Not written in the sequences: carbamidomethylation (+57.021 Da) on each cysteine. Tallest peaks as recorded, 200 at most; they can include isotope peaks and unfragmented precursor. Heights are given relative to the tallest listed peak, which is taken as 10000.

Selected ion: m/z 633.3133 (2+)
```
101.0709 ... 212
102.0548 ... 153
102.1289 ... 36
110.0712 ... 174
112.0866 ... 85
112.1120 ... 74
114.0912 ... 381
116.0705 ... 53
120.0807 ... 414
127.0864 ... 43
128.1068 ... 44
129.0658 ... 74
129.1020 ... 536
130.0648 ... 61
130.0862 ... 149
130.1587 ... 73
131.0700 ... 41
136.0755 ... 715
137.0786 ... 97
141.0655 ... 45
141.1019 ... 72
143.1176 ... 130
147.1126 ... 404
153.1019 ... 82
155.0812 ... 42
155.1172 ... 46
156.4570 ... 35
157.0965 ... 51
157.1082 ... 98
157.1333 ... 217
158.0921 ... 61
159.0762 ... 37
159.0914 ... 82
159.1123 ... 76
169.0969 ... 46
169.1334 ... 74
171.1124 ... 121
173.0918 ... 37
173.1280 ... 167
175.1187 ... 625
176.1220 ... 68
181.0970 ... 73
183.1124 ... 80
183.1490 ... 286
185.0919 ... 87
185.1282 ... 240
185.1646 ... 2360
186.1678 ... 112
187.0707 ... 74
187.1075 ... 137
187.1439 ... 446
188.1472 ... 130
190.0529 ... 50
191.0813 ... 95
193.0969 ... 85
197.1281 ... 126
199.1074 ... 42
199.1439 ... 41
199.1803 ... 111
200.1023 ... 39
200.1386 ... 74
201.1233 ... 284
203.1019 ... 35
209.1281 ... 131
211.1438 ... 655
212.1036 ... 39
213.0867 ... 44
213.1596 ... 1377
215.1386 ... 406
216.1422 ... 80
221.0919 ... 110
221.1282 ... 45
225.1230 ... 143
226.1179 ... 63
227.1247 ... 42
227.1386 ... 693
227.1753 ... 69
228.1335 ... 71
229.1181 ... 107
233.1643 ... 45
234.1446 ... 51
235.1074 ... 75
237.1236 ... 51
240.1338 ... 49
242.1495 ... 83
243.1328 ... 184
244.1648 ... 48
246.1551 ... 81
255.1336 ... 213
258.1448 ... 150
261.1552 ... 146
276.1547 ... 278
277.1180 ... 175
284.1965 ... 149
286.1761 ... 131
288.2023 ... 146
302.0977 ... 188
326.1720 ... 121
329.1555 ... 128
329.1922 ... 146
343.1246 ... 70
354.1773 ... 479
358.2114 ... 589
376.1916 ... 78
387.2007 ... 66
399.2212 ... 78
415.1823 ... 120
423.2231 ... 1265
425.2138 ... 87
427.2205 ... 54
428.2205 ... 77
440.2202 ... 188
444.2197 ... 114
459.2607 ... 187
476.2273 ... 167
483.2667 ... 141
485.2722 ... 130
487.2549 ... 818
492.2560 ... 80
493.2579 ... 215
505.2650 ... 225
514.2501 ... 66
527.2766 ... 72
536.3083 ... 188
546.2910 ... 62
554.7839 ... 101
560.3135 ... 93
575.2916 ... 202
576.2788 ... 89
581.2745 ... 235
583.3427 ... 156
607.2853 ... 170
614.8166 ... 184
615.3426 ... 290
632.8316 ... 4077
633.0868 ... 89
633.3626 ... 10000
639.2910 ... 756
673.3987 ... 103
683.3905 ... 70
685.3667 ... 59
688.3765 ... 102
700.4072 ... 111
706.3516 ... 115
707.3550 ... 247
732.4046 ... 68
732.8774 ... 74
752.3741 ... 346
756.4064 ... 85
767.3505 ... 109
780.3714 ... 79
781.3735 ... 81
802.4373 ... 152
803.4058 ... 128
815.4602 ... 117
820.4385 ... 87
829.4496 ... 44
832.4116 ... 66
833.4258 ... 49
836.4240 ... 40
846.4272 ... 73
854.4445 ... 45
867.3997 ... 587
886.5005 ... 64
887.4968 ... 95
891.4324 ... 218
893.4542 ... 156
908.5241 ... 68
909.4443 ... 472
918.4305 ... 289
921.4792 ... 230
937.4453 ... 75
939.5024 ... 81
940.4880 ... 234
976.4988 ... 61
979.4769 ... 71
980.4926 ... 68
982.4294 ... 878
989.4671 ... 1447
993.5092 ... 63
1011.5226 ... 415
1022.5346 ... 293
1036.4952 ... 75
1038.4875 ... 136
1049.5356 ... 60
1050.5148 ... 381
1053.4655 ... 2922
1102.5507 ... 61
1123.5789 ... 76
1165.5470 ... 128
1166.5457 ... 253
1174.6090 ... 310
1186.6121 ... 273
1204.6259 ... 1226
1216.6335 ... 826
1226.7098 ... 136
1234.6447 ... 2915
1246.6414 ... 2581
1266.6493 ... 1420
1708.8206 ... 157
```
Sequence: VLADDIYM[Oxidation]GPR
Estimated confidence: almost certain, 99%
Modified residues: oxidation on M8
Molecular formula: C55H88N14O18S
Calculated monoisotopic mass: 1264.6122 Da
Precursor error: -0.1 ppm
Explained intensity: 23%
From protein: DNA-directed RNA polymerase subunit beta'' (rpoC2, Q3C1G9)
Position in protein: 252-262
Precursor neutral mass: 1264.612 Da
Interpreted peaks: imm R-NH3 (112.0866), imm Y (136.0755), imm Y M+1 (137.0786), y1-H2O (157.1082), y1-NH3 (158.0921), y1 (175.1187), y1 M+1 (176.1220), a2 (185.1646), a2 M+1 (186.1678), b2 (213.1596), b3 (284.1965), int. ADD (302.0977), y3 (329.1922), b4 (399.2212), int. LADD (415.1823), y4 (476.2273), b5 (514.2501), y5-CH4SO (575.2916), y5 (639.2910), y6-CH4SO (688.3765), y6 (752.3741), y7-CH4SO (803.4058), y7 (867.3997), y8-CH4SO (918.4305), y8 (982.4294), y9-CH4SO (989.4671), y9 (1053.4655), y10-CH4SO (1102.5507), y10 (1166.5457)

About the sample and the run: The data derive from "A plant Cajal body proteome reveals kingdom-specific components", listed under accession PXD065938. The biological material was derived from Nicotiana benthamiana. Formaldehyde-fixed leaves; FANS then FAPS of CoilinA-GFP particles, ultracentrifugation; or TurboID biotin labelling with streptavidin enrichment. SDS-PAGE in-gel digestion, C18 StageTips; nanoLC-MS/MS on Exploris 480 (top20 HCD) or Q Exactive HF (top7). The sample: material: leaf nuclear fractions and isolated Cajal bodies; extract: fluorescence-activated sorted nuclei and particles, crosslink reversed; method: label-free, Orbitrap Exploris 480, top20 HCD; pooled peak list. The peptides result from digestion with trypsin. Where isotope peaks gave a fragment's charge, it was converted to its singly charged m/z.